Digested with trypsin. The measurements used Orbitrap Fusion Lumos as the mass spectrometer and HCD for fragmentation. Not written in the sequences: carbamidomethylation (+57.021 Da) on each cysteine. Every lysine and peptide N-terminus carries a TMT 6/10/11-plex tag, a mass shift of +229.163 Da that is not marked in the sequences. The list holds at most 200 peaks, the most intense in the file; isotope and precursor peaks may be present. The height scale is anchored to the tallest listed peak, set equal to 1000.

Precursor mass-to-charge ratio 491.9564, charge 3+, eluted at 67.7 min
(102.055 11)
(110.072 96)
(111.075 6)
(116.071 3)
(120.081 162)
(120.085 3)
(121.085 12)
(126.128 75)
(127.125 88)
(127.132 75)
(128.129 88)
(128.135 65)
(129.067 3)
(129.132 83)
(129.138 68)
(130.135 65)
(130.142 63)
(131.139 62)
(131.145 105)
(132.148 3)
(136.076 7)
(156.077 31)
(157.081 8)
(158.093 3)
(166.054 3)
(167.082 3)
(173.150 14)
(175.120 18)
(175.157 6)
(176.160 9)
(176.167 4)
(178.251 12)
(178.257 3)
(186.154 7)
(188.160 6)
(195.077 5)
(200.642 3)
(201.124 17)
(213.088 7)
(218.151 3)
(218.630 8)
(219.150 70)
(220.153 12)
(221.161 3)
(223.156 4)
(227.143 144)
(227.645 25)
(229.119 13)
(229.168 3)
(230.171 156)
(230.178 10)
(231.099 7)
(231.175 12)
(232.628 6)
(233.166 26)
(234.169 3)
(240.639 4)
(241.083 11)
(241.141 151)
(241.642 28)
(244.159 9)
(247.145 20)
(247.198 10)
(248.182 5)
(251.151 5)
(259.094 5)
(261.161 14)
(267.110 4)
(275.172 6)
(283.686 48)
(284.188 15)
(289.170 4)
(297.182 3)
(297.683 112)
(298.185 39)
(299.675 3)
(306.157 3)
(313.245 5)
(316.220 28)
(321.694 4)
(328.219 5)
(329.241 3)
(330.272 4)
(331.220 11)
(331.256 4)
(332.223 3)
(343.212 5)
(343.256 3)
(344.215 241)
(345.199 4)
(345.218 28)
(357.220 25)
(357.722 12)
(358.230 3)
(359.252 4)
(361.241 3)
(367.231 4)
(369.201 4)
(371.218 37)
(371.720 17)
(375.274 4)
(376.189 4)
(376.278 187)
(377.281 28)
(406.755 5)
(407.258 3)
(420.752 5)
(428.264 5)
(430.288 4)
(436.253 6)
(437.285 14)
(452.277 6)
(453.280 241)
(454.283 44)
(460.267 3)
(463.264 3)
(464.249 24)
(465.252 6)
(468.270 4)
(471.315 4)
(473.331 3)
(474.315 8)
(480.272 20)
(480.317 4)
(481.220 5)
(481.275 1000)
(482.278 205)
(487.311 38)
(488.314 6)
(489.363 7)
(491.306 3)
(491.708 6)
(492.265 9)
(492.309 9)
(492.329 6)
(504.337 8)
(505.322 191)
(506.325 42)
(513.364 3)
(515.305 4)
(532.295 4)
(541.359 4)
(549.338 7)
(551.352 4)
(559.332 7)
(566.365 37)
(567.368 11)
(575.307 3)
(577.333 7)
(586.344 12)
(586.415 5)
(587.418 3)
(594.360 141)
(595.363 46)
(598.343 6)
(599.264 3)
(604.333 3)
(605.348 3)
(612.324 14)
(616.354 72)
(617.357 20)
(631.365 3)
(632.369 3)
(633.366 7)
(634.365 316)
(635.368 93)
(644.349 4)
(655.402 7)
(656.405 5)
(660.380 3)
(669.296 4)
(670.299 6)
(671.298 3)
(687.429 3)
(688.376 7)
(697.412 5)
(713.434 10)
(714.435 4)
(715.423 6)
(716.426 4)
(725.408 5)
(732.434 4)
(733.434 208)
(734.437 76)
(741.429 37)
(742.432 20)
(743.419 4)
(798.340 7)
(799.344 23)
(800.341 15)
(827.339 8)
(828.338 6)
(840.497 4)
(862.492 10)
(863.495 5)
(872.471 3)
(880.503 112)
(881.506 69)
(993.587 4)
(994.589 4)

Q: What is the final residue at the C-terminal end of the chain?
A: Lysine, written K.

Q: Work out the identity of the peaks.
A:
102.055  E immonium
110.072  H immonium
111.075  H immonium 13C
120.081  F immonium
121.085  F immonium 13C
126.128  reporter
127.125  reporter
127.132  reporter
128.129  reporter
128.135  reporter
129.132  reporter
129.138  reporter
130.135  reporter
130.142  reporter
131.139  reporter
131.145  reporter
132.148  reporter 13C
201.124  int(VQ[Deamidated]-CO)
219.150  int(FV-CO)
220.153  int(FV-CO) 13C
223.156  int(HI-CO)
229.119  int(VQ[Deamidated])
230.171  intact tag
231.099  int(Q[Deamidated]E-CO)
231.175  intact tag 13C
232.628  b2-NH3^2
233.166  int(IF-CO)
234.169  int(IF-CO) 13C
241.083  int(Q[Deamidated]E-H2O)
241.141  b2^2
241.642  b2^2 13C
244.159  y2-H2O^2
247.145  int(FV)
251.151  int(HI)
259.094  int(Q[Deamidated]E)
261.161  int(IF)
289.170  b3-NH3^2
297.683  b3^2
298.185  b3^2 13C
316.220  a1
344.215  b1
345.218  b1 13C
359.252  y1-NH3
371.218  b4^2
371.720  b4^2 13C
376.189  int(FVQ[Deamidated])
376.278  y1
377.281  y1 13C
420.752  b5^2
453.280  a2
454.283  a2 13C
463.264  b2-H2O
464.249  b2-NH3
465.252  b2-NH3 13C
481.275  b2
482.278  b2 13C
487.311  y2-H2O
488.314  y2-H2O 13C
505.322  y2
506.325  y2 13C
566.365  a3
567.368  a3 13C
577.333  b3-NH3
594.360  b3
595.363  b3 13C
616.354  y3-H2O
617.357  y3-H2O 13C
634.365  y3
635.368  y3 13C
713.434  a4
714.435  a4 13C
715.423  y4-H2O
716.426  y4-H2O 13C
733.434  y4
734.437  y4 13C
741.429  b4
742.432  b4 13C
840.497  b5
862.492  y5-H2O
863.495  y5-H2O 13C
880.503  y5
881.506  y5 13C
993.587  y6
994.589  y6 13C

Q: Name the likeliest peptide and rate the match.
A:
#1 NHIFVQ[Deamidated]EK (near certain)

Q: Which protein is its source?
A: CRISPR-associated protein, CT1132 family (Dhaf_3938, B8FSG4), residues 66 to 73.